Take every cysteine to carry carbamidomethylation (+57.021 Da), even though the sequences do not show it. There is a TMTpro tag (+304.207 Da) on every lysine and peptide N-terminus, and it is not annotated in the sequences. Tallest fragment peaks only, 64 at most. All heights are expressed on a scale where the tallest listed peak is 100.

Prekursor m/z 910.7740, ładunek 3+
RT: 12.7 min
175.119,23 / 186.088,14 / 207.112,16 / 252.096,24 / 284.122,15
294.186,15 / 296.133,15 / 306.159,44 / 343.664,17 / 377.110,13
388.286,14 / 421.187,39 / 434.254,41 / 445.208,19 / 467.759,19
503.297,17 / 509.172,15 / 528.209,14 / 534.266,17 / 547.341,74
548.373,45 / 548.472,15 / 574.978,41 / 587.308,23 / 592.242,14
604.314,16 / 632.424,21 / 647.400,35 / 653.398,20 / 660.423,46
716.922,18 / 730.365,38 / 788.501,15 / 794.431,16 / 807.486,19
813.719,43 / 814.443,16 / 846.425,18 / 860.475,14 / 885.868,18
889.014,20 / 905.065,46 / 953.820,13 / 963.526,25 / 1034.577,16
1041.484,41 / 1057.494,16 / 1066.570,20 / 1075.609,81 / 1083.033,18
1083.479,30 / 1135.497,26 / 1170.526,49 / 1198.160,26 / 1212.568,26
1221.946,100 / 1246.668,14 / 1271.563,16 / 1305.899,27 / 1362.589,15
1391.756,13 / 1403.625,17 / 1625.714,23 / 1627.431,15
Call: ELLQNADDANATECSFLIDMR [0.99]
PTMs: only the fixed ones | Molecular formula: C108[13C]7H185N29[15N]2O41S2 | Monoisotopic mass: 2729.2961 Da | Mass error: +1.5 ppm | Matched intensity: 29% | Bonds covered: 11 of 20 | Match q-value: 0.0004 | Organism: Homo sapiens
Labelled peaks:
547.341,b2
1170.526,y9
660.423,b3
306.159,y2
1041.484,y8
434.254,b1
421.187,y3
1083.479,y19-H2O²⁺
175.119,y1
632.424,a3
534.266,y4
794.431,y6
1271.563,y10
377.110,ECS internal

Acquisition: Derived from Homo sapiens. The sample: run type: fraction series; material: spinal cord tissue; extract: high-pH reversed-phase peptide fraction; fraction: 57. Proteins were digested with trypsin. Fragment spectra were generated by HCD and measured on Orbitrap Astral.